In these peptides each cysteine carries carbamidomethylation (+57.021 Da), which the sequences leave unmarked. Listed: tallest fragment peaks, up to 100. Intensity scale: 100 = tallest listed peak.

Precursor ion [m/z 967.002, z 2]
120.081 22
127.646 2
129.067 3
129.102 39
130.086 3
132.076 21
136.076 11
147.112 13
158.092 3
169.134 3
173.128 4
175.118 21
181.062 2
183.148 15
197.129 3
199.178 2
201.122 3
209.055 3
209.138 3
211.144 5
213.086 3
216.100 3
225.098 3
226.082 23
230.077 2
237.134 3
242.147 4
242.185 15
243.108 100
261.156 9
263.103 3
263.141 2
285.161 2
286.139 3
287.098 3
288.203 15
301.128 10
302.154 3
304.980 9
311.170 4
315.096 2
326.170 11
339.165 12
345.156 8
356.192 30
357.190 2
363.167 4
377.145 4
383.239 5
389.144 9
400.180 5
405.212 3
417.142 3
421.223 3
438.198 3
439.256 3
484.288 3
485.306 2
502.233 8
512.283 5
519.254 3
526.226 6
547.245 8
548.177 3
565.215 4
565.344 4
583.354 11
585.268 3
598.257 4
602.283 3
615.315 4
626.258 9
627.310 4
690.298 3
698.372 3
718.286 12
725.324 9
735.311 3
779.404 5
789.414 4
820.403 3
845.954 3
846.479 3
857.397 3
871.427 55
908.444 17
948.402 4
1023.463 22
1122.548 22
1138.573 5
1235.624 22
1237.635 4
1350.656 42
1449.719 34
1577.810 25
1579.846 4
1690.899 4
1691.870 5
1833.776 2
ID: NQIKVDLVDENFTELR, probability 0.99
Modifications: none
Chemical formula: C84H137N23O29
Backbone bonds with an ion: 11 of 15
Protein: Ubiquitin-conjugating enzyme E2 K (Ube2k, P61087)
Residues: 25-40
Species: Mus musculus
Precursor neutral mass: 1931.989 Da
Order taken from the database: N1-Q2, N11-E14
Fragment assignments:
| m/z | ion |
|---|---|
| 120.081 | imm(F) |
| 158.092 | y1-17 |
| 175.118 | y1 |
| 225.098 | b2-18 |
| 226.082 | b2-17 |
| 242.147 | int QI |
| 242.185 | int IK |
| 243.108 | b2 |
| 288.203 | y2 |
| 339.165 | b3-17 |
| 345.156 | int NFT-18 |
| 356.192 | b3 |
| 363.167 | int NFT |
| 484.288 | b4 |
| 565.344 | b5-18 |
| 583.354 | b5 |
| 779.404 | y6 |
| 789.414 | y13(2+) |
| 845.954 | y14(2+) |
| 871.427 | b15-17(2+) |
| 908.444 | y7 |
| 1023.463 | y8 |
| 1122.548 | y9 |
| 1235.624 | y10 |
| 1350.656 | y11 |
| 1449.719 | y12 |
| 1577.810 | y13 |
| 1690.899 | y14 |

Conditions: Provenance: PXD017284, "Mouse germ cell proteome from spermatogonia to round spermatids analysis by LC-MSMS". Sample: Mus musculus. Sample conditions: material: male germ cells; fraction: fraction 2. Enzyme: trypsin. Instrument used: Q Exactive HF. Fragmentation used: HCD.